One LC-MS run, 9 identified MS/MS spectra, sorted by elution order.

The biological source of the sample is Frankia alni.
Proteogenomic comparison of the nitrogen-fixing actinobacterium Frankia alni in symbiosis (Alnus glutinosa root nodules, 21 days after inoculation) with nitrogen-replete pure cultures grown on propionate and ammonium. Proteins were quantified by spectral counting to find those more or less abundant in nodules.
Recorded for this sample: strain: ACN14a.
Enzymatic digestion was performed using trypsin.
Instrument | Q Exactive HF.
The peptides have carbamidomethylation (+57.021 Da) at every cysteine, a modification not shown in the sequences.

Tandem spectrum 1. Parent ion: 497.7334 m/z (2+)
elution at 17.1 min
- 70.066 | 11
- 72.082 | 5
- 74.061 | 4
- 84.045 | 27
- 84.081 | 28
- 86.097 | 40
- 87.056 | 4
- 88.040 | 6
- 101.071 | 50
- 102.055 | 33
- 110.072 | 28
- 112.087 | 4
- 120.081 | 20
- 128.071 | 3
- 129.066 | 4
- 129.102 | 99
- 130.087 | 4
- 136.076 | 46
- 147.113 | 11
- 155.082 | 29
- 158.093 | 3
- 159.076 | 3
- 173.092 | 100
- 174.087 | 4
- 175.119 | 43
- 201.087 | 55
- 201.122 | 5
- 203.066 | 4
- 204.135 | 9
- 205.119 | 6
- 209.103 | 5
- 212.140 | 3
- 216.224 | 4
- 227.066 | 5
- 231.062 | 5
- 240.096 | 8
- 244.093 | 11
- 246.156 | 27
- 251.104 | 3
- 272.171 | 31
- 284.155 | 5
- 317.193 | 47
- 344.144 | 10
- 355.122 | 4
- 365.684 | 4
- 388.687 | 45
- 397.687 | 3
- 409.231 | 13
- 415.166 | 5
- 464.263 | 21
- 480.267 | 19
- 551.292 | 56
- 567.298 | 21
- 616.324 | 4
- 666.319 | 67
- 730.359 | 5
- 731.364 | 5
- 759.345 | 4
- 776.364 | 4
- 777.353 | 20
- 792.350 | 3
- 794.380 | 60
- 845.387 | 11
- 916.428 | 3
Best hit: AEQDSFAAR - very strong
Calculated mass: 993.4516 Da | Intensity explained: 57% | Bond coverage: 7 of 8 | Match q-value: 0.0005 | Order not fixed by the main ion series: A1-E2
Matched peaks: 173.092 -> a2 | 666.319 -> y6 | 794.380 -> y7 | 551.292 -> y5 | 201.087 -> b2 | 101.071 -> imm(Q) | 317.193 -> y3 | 388.687 -> y7-H2O 2+ | 175.119 -> y1 | 102.055 -> imm(E) | 84.045 -> imm(E-H2O) | 246.156 -> y2 | 464.263 -> y4 | 777.353 -> y7-NH3 | 120.081 -> imm(F) | 244.093 -> internal-QD | 88.040 -> imm(D) | 776.364 -> y7-H2O | 203.066 -> internal-DS | 112.087 -> imm(R-NH3) | 158.093 -> y1-NH3

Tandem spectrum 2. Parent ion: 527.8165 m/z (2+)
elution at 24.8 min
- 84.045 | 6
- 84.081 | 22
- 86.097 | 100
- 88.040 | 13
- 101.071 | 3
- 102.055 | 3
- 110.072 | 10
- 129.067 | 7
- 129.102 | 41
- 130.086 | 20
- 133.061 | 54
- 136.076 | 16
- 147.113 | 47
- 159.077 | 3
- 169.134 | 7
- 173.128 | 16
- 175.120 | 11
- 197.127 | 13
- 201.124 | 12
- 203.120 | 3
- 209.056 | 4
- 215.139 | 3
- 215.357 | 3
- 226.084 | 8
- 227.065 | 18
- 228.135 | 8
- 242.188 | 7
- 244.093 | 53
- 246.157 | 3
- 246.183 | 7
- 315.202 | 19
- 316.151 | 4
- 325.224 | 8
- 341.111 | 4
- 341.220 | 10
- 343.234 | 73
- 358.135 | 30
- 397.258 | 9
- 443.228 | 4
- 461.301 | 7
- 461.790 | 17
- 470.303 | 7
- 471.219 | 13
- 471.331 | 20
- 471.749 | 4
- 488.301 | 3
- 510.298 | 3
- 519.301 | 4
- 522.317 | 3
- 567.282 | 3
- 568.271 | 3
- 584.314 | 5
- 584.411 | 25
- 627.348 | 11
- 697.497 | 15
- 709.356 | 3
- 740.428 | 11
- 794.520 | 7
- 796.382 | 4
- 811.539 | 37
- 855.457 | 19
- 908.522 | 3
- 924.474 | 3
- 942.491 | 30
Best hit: DQNLLKPVK - very strong
Calculated mass: 1053.6182 Da | Intensity explained: 69% | Bond coverage: 8 of 8 | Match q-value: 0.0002 | Order not fixed by the main ion series: none
Matched peaks: 86.097 -> imm(L/I) | 343.234 -> y3 | 244.093 -> b2 | 147.113 -> y1 | 129.102 -> y1-H2O | 811.539 -> y7 | 358.135 -> b3 | 584.411 -> y5 | 84.081 -> imm(K-NH3) | 130.086 -> y1-NH3 | 471.331 -> y4 | 227.065 -> b2-NH3 | 461.790 -> y8-NH3 2+ | 697.497 -> y6 | 88.040 -> a1 | 471.219 -> b4 | 197.127 -> internal-PV | 341.220 -> internal-NLL | 226.084 -> b2-H2O | 325.224 -> y3-H2O | 228.135 -> internal-NL | 242.188 -> internal-LK | 470.303 -> y8 2+ | 246.183 -> y2 | 794.520 -> y7-NH3 | 169.134 -> internal-PV-CO | 84.045 -> imm(Q-NH3) | 341.111 -> b3-NH3 | 519.301 -> precursor-NH3 2+ | 443.228 -> a4 | 567.282 -> b5-NH3 | 908.522 -> b8 | 101.071 -> imm(Q)
Apparently also in the isolation window: ISDLTEHLK [z=2] - 201.124 -> b2 | 316.151 -> b3 | 397.258 -> y3 | 627.348 -> y5 | 740.428 -> y6 | 796.382 -> b7 | 855.457 -> y7 | 942.491 -> y8

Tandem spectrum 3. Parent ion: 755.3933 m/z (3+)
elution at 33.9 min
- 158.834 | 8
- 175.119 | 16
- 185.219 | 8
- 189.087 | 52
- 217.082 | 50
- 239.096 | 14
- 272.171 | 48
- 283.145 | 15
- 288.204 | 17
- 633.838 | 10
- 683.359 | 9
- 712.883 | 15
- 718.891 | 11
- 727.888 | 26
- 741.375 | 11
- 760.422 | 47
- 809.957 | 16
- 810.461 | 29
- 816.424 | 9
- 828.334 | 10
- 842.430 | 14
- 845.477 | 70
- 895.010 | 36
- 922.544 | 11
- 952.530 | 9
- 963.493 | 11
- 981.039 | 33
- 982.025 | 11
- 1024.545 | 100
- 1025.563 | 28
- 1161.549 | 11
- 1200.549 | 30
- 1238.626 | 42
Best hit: SESGDVAVQTRPDHVAVVEIR - very strong
Calculated mass: 2263.1557 Da | Intensity explained: 59% | Bond coverage: 10 of 20 | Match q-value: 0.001 | Order not fixed by the main ion series: S1-E2, Q9-D13, H14-E19
Matched peaks: 1024.545 -> y19 2+ | 845.477 -> y15 2+ | 189.087 -> a2 | 217.082 -> b2 | 760.422 -> y13 2+ | 895.010 -> y16 2+ | 981.039 -> y18 2+ | 810.461 -> y14 2+ 13C | 288.204 -> y2 | 175.119 -> y1 | 809.957 -> y14 2+ | 922.544 -> y8 | 952.530 -> y17 2+

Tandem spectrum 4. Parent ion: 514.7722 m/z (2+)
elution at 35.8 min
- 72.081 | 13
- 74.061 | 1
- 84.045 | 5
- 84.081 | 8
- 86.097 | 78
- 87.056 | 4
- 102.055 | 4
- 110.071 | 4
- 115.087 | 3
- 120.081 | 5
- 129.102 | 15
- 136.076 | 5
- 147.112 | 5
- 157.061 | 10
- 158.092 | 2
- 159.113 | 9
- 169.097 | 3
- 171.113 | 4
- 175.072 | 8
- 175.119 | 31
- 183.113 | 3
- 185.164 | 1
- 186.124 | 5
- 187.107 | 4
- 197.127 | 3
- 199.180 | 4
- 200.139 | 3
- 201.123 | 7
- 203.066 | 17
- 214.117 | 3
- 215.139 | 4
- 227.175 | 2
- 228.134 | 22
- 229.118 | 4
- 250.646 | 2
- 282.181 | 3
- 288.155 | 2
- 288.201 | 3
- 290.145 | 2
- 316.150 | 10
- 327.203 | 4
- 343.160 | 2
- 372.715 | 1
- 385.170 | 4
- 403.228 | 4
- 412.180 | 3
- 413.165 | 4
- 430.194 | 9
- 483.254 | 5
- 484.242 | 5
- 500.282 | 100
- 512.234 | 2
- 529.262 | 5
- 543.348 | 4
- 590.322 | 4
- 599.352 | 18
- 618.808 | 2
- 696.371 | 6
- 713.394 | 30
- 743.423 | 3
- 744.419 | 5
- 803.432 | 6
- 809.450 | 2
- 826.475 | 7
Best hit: SDLNVPLDR - very strong
Calculated mass: 1027.5298 Da | Intensity explained: 75% | Bond coverage: 7 of 8 | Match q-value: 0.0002 | Order not fixed by the main ion series: S1-D2
Matched peaks: 500.282 -> y4 | 86.097 -> imm(L/I) | 175.119 -> y1 | 713.394 -> y6 | 228.134 -> internal-LN | 599.352 -> y5 | 203.066 -> b2 | 72.081 -> imm(V) | 316.150 -> b3 | 430.194 -> b4 | 175.072 -> a2 | 201.123 -> internal-DL-CO | 826.475 -> y7 | 696.371 -> y6-NH3 | 529.262 -> b5 | 483.254 -> y4-NH3 | 186.124 -> internal-NV-CO | 87.056 -> imm(N) | 229.118 -> internal-DL | 403.228 -> y3 | 327.203 -> internal-LNV | 413.165 -> b4-NH3 | 197.127 -> internal-VP | 412.180 -> b4-H2O | 200.139 -> internal-LN-CO | 214.117 -> internal-NV | 290.145 -> y2 | 809.450 -> y7-NH3 | 158.092 -> y1-NH3 | 343.160 -> internal-DLN | 250.646 -> y4 2+ | 512.234 -> b5-NH3 | 288.155 -> a3

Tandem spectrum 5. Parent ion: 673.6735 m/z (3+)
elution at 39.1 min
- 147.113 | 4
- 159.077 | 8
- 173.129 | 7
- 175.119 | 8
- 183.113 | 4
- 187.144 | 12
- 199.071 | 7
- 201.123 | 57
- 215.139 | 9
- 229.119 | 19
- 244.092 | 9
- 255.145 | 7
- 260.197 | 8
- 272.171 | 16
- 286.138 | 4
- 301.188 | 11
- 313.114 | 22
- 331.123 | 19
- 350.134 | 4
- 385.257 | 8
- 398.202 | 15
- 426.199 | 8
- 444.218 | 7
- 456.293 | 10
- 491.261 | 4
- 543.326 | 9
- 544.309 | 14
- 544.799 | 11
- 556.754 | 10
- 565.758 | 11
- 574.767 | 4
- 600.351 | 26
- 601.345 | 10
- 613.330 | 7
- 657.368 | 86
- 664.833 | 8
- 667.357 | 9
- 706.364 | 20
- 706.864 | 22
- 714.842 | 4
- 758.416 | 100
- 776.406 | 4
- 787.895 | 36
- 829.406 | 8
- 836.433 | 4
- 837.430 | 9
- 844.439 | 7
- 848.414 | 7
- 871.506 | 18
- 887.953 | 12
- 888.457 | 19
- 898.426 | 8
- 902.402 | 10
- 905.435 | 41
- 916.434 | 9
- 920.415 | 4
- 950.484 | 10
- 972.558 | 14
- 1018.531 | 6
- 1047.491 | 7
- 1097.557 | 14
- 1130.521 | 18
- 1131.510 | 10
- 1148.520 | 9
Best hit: DLGTGKEQSMTITGGSALPR - strong
Calculated mass: 2018.0103 Da | Intensity explained: 56% | Bond coverage: 15 of 19 | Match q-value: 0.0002 | Order not fixed by the main ion series: D1-L2, T4-G5, K6-Q8
Matched peaks: 758.416 -> y8 | 657.368 -> y7 | 201.123 -> a2 | 600.351 -> y6 | 229.119 -> b2 | 871.506 -> y9 | 1130.521 -> b11-H2O | 272.171 -> y2 | 972.558 -> y10 | 187.144 -> internal-TI-CO | 565.758 -> b11-H2O 2+ | 456.293 -> y4 | 1131.510 -> b11-NH3 | 916.434 -> b9 | 543.326 -> y5 | 215.139 -> internal-TI | 1148.520 -> b11 | 175.119 -> y1 | 829.406 -> b8 | 898.426 -> b9-H2O | 385.257 -> y3 | 426.199 -> b5-H2O | 159.077 -> internal-GT | 1047.491 -> b10 | 255.145 -> y2-NH3 | 444.218 -> b5 | 574.767 -> b11 2+ | 286.138 -> b3

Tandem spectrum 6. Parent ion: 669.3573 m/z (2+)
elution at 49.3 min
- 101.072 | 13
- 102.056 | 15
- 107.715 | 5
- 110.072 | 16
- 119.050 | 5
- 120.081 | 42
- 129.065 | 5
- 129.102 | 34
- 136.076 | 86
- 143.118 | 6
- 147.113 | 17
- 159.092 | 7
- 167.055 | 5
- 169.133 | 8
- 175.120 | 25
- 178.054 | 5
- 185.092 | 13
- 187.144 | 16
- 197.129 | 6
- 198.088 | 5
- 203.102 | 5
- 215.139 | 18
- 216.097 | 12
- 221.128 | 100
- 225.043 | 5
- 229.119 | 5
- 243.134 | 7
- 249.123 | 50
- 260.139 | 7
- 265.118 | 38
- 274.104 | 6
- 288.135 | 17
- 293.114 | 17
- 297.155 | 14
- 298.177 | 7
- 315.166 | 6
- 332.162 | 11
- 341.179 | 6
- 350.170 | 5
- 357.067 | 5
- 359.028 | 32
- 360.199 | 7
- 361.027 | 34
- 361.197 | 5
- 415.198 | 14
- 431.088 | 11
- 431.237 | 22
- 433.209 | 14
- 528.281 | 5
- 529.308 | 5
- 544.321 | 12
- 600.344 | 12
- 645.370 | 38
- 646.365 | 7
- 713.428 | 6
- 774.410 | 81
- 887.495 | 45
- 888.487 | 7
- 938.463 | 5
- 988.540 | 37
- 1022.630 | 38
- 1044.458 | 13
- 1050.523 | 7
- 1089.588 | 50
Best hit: TFTTLETLANAR - very strong
Calculated mass: 1336.6987 Da | Intensity explained: 52% | Bond coverage: 9 of 11 | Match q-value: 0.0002 | Order not fixed by the main ion series: T1-F2, N10-A11
Matched peaks: 221.128 -> a2 | 774.410 -> y7 | 1089.588 -> y10 | 249.123 -> b2 | 887.495 -> y8 | 120.081 -> imm(F) | 645.370 -> y6 | 988.540 -> y9 | 175.120 -> y1 | 431.237 -> y4 | 215.139 -> internal-TL | 187.144 -> internal-TL-CO | 102.056 -> imm(E) | 433.209 -> b4-H2O | 185.092 -> internal-TT-H2O | 544.321 -> y5 | 332.162 -> b3-H2O | 243.134 -> internal-LE | 360.199 -> y3 | 197.129 -> internal-TL-H2O | 203.102 -> internal-TT | 350.170 -> b3

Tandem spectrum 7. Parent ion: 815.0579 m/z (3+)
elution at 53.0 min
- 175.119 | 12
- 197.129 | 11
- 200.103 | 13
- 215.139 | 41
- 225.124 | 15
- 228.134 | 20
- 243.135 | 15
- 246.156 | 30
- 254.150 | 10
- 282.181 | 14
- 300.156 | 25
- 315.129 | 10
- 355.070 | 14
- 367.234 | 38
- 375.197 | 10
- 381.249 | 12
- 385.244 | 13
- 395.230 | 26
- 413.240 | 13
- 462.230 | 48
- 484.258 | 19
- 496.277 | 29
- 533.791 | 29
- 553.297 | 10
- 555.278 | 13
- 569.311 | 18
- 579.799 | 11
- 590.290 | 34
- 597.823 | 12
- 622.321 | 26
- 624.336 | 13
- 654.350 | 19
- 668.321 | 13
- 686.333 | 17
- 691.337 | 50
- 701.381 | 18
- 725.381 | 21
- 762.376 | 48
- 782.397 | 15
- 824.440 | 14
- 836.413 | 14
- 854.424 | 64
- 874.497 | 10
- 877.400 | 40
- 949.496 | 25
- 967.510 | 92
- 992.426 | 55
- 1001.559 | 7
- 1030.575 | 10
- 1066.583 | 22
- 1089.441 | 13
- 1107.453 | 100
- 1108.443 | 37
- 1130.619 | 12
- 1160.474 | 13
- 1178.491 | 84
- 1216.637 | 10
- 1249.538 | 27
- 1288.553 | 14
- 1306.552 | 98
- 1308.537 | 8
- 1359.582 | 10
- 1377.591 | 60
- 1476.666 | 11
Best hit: ELGITGDPALVAGAADDDATQSERA - very strong
Calculated mass: 2442.1510 Da | Intensity explained: 75% | Bond coverage: 19 of 24 | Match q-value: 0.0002 | Order not fixed by the main ion series: E1-L2, T5-D7, P8-A9, R24-A25
Matched peaks: 1107.453 -> y10 | 1306.552 -> y13 | 967.510 -> b10 | 1178.491 -> y11 | 854.424 -> b9 | 1377.591 -> y14 | 992.426 -> y9 | 691.337 -> y6 | 762.376 -> y7 | 462.230 -> y4 | 215.139 -> a2 | 877.400 -> y8 | 590.290 -> y5 | 246.156 -> y2 | 496.277 -> b5-H2O | 1249.538 -> y12 | 395.230 -> b4-H2O | 949.496 -> b10-H2O | 300.156 -> b3 | 1066.583 -> b11 | 228.134 -> internal-VAG | 686.333 -> b7 | 225.124 -> b2-H2O | 243.135 -> b2 | 1288.553 -> y13-H2O | 282.181 -> internal-PAL | 836.413 -> b9-H2O | 200.103 -> internal-AGA | 668.321 -> b7-H2O | 1160.474 -> y11-H2O | 385.244 -> a4 | 1089.441 -> y10-H2O | 413.240 -> b4 | 381.249 -> internal-PALV | 1476.666 -> y15 | 315.129 -> internal-GAAD | 375.197 -> y3 | 553.297 -> b6-H2O | 1359.582 -> y14-H2O

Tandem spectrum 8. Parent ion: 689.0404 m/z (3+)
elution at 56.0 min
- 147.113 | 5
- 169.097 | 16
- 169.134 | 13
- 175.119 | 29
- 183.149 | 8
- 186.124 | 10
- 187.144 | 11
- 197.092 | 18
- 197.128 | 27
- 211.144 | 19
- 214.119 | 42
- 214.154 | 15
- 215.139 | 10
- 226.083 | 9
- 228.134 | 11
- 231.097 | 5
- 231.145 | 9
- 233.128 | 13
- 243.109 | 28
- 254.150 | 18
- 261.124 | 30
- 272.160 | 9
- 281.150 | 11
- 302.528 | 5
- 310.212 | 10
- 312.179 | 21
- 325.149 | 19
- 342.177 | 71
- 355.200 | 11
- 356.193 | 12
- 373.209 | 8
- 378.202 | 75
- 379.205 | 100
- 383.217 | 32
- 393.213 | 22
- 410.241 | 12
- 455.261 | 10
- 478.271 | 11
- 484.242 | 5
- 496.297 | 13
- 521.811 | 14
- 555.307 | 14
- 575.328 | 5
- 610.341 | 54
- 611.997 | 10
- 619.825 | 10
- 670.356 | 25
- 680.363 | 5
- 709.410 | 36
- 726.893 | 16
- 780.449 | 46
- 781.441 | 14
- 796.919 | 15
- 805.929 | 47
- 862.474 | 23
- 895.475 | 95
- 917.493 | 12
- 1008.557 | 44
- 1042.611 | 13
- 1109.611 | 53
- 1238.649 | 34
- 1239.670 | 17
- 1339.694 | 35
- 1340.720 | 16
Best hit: VNQIGTLTETLDAVNLAHR - very strong
Calculated mass: 2064.0964 Da | Intensity explained: 66% | Bond coverage: 16 of 18 | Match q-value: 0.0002 | Order not fixed by the main ion series: V1-N2, G5-T6
Matched peaks: 895.475 -> y8 | 342.177 -> b3 | 610.341 -> y5 | 1109.611 -> y10 | 805.929 -> y15 2+ | 780.449 -> y7 | 1008.557 -> y9 | 214.119 -> b2 | 709.410 -> y6 | 1339.694 -> y12 | 1238.649 -> y11 | 383.217 -> y3 | 175.119 -> y1 | 243.109 -> internal-NQ | 197.128 -> internal-TL-H2O | 670.356 -> y12 2+ | 862.474 -> y16 2+ | 312.179 -> y2 | 325.149 -> b3-NH3 | 254.150 -> internal-IGT-H2O | 197.092 -> b2-NH3 | 726.893 -> y13 2+ | 796.919 -> y15-H2O 2+ | 555.307 -> y10 2+ | 496.297 -> y4 | 917.493 -> y17-H2O 2+ | 356.193 -> internal-NQI | 187.144 -> internal-TL-CO | 228.134 -> internal-NL | 455.261 -> b4 | 619.825 -> y11 2+ | 215.139 -> internal-TL | 186.124 -> a2 | 272.160 -> internal-IGT | 373.209 -> internal-GTLT | 231.097 -> internal-TE

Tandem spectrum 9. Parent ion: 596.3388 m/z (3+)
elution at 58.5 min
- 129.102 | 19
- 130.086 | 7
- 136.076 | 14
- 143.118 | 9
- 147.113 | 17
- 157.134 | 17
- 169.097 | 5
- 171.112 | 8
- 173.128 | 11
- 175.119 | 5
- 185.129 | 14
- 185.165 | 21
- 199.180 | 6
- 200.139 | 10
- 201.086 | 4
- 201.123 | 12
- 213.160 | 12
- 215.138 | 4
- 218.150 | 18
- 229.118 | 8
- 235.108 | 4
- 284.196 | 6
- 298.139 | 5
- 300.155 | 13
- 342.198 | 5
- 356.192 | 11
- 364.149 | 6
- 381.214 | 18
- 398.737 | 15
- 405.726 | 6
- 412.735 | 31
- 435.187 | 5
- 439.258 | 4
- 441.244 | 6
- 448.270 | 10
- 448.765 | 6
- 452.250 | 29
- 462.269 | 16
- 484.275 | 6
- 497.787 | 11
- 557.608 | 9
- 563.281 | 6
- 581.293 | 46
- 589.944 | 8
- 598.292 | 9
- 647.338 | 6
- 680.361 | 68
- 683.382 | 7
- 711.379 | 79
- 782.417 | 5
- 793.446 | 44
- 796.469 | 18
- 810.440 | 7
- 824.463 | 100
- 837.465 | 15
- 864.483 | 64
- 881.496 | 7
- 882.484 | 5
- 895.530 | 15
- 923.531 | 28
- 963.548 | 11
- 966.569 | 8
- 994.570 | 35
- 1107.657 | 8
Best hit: LSGRPAELVALVEAYAK - very strong
Calculated mass: 1785.9989 Da | Intensity explained: 88% | Bond coverage: 12 of 16 | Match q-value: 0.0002 | Order not fixed by the main ion series: G3-E7
Matched peaks: 824.463 -> b8 | 711.379 -> b7 | 680.361 -> y6 | 864.483 -> y8 | 581.293 -> y5 | 793.446 -> y7 | 994.570 -> b10 | 412.735 -> b8 2+ | 452.250 -> y4 | 923.531 -> b9 | 185.165 -> internal-LV-CO | 129.102 -> y1-H2O | 381.214 -> y3 | 218.150 -> y2 | 796.469 -> a8 | 157.134 -> internal-AL-CO | 147.113 -> y1 | 462.269 -> b9 2+ | 837.465 -> y16 2+ | 895.530 -> a9 | 185.129 -> internal-AL | 136.076 -> imm(Y) | 300.155 -> internal-VEA | 201.123 -> b2 | 213.160 -> internal-LV | 963.548 -> y9 | 497.787 -> b10 2+ | 173.128 -> a2 | 356.192 -> b7 2+ | 200.139 -> y2-H2O | 143.118 -> internal-VA-CO | 1107.657 -> b11 | 229.118 -> internal-VE | 171.112 -> internal-VA | 966.569 -> a10 | 130.086 -> y1-NH3 | 683.382 -> a7 | 563.281 -> y5-H2O | 364.149 -> internal-EAY | 284.196 -> internal-LVA | 298.139 -> internal-PAE | 169.097 -> internal-PA | 435.187 -> internal-EAYA | 235.108 -> internal-AY | 201.086 -> internal-AE